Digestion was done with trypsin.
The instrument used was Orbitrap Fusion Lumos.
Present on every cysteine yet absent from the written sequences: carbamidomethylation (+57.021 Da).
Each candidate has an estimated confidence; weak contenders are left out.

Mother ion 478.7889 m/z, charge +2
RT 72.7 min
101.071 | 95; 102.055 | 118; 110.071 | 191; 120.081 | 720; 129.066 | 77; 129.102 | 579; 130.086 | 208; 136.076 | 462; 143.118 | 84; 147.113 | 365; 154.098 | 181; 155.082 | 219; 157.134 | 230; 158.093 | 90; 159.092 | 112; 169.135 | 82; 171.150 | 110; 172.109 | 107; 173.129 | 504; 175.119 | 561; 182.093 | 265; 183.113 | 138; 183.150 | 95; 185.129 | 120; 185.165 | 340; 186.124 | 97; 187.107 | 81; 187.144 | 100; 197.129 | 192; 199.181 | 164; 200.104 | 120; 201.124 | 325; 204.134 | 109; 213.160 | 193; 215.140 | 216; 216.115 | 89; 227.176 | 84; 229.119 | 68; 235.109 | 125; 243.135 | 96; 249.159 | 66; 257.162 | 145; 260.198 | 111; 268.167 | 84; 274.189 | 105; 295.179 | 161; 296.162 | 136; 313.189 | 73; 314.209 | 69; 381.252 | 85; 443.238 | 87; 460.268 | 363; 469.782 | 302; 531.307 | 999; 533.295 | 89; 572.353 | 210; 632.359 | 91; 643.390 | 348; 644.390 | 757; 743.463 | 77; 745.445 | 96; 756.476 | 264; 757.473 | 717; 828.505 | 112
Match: QALLAWVR (confidence 99%)
Monoisotopic mass: 955.5603 Da
Error: +3.0 ppm
Bond coverage: 7 of 7
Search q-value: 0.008
Residues the ladder does not order: none
Labelled peaks:
y1 +R: 175.119
y2 +V: 274.189
y3 +W: 460.268
y4 +A: 531.307
y5 +L: 644.390
y6 +L: 757.473
y7 +A: 828.505
b2 +QA: 200.104
b3 +L: 313.189
y1-NH3: 158.093
y2-NH3: 257.162
y3-NH3: 443.238
b2-H2O: 182.093
b3-H2O: 295.179
b3-NH3: 296.162
a1: 101.071
a2: 172.109
precursor-H2O 2+: 469.782
immonium W: 159.092